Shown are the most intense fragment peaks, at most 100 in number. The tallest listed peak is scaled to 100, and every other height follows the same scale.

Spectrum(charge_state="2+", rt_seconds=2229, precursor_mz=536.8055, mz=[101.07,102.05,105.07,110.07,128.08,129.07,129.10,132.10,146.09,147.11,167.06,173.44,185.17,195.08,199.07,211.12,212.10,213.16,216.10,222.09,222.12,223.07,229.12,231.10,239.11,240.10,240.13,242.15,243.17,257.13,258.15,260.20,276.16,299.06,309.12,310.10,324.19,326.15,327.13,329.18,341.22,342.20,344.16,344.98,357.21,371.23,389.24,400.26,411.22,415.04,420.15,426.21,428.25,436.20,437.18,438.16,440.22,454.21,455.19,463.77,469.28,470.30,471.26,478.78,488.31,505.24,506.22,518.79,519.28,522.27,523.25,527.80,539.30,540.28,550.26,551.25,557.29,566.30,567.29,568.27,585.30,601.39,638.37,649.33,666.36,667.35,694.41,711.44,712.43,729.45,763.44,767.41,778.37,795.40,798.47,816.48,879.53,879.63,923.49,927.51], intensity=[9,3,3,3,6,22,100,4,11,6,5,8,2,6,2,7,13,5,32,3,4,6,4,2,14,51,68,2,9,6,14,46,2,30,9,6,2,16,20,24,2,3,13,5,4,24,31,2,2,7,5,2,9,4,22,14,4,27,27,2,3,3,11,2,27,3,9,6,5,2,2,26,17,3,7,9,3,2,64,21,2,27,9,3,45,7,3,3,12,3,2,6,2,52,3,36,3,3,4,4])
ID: QQSQLVEKL (confidence 0.99)
Elemental formula: C46H81N13O16
Share of listed intensity explained: 66%
Backbone bonds with an ion: 7 of 8
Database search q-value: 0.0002
From protein: Kinesin-1 heavy chain (KIF5B, P33176)
Taxon: Homo sapiens
Measured neutral mass: 1071.596 Da
Order not fixed by the main ion series: none
Ion assignments:
132.10  y1
260.20  y2
389.24  y3
488.31  y4
601.39  y5
729.45  y6
816.48  y7
257.13  b2
344.16  b3
585.30  b5
471.26  b8²⁺
243.17  y2-NH3
371.23  y3-H2O
470.30  y4-H2O
711.44  y6-H2O
712.43  y6-NH3
798.47  y7-H2O
927.51  y8-NH3
463.77  y8-H2O²⁺
239.11  b2-H2O
240.10  b2-NH3
326.15  b3-H2O
327.13  b3-NH3
454.21  b4-H2O
455.19  b4-NH3
567.29  b5-H2O
568.27  b5-NH3
666.36  b6-H2O
667.35  b6-NH3
795.40  b7-H2O
923.49  b8-H2O
101.07  a1
527.80  parent-H2O²⁺
185.17  int. LV-CO
213.16  int. LV
216.10  int. QS
229.12  int. VE
240.13  int. EK-H2O
242.15  int. QL
258.15  int. EK
324.19  int. LVE-H2O
329.18  int. SQL
341.22  int. QLV
342.20  int. LVE
357.21  int. VEK
428.25  int. SQLV
102.05  imm. E

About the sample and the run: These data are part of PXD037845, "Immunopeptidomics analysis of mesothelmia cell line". The sample is from Homo sapiens. No protease was added before measurement. The mass spectrometer was Orbitrap Fusion.